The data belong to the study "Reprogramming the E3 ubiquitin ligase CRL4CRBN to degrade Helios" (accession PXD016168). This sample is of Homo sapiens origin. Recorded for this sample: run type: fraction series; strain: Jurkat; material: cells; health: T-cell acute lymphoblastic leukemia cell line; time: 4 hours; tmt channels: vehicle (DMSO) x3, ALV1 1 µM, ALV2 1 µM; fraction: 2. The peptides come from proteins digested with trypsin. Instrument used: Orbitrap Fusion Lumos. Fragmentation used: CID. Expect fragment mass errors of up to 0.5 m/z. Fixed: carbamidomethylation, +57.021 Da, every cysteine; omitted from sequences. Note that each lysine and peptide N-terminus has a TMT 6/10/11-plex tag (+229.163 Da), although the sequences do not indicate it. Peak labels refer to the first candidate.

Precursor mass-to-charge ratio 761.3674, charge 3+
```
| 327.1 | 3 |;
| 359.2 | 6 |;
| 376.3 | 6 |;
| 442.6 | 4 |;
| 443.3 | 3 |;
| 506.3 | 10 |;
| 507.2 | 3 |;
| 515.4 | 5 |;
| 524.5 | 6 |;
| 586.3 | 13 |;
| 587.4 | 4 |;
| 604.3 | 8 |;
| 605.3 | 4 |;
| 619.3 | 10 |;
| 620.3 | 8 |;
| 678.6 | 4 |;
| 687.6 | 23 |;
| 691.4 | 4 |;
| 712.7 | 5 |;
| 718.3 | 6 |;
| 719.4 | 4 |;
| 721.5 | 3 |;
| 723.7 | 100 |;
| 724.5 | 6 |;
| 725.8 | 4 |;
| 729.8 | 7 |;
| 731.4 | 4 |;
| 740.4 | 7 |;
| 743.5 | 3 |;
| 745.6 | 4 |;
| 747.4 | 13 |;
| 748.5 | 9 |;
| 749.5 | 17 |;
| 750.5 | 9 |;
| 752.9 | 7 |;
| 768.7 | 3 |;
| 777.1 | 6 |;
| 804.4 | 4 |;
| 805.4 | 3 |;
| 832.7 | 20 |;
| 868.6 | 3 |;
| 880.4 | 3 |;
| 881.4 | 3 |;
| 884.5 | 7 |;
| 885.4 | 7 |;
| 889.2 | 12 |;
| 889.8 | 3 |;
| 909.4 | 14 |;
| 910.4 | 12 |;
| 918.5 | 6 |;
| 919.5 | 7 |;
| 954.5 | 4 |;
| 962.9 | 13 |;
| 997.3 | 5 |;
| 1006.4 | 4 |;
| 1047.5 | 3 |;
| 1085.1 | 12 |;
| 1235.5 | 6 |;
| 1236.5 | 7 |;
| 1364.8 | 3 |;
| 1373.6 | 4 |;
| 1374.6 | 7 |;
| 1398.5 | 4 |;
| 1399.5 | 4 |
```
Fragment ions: 687.6 = y11++, 832.7 = b12++, 749.5 = b5, 909.4 = b6, 962.9 = b14++, 747.4 = y6, 586.3 = b4, 889.2 = b13++, 619.3 = y5, 506.3 = y4, 750.5 = b5 13C, 359.2 = y3, 524.5 = y8++, 1235.5 = b9, 1399.5 = b10 13C, 587.4 = b4 13C, 1398.5 = b10, 731.4 = b5-H2O, 1373.6 = y11, 1047.5 = y8, 507.2 = y4 13C
Proposed peptide: S(fo)GLAYCPNDYHQLFSPR (probable)
Modifications: formylation on S1; Elemental formula: C99[13C]4H149N26[15N]O30S; Monoisotopic mass: 2281.0789 Da; Mass error: +0.6 ppm; Intensity explained: 38%; Bond coverage: 9 of 16; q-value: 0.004; Source protein: Leupaxin (LPXN, O60711); Position in protein: 194-210; Organism: Homo sapiens; Measured neutral mass: 2281.080 Da